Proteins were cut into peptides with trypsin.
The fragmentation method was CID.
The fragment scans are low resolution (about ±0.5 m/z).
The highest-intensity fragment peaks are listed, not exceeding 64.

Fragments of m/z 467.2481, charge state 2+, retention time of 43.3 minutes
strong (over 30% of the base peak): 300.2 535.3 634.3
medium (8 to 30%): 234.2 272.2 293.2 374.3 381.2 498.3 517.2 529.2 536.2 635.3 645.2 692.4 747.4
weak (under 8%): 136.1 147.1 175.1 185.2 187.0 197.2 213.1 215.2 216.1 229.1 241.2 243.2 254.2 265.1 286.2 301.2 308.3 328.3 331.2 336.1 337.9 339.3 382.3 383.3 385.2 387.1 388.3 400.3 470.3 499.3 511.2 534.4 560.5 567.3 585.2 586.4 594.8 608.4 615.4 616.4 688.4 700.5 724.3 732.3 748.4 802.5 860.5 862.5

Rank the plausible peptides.
ADIVVSDSK
Estimated confidence: 0.99
Alternatives: n/a

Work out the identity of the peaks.
535.3 = y_5, 634.3 = y_6, 300.2 = b_3, 747.4 = y_7, 272.2 = a_3, 374.3 = y_7(2+), 498.3 = b_5, 517.2 = y_5-H2O, 536.2 = y_5 iso1, 635.3 = y_6 iso1, 234.2 = y_2, 381.2 = b_4-H2O, 748.4 = y_7 iso1, 585.2 = b_6, 187.0 = b_2, 499.3 = b_5 iso1, 616.4 = y_6-H2O, 586.4 = b_6 iso1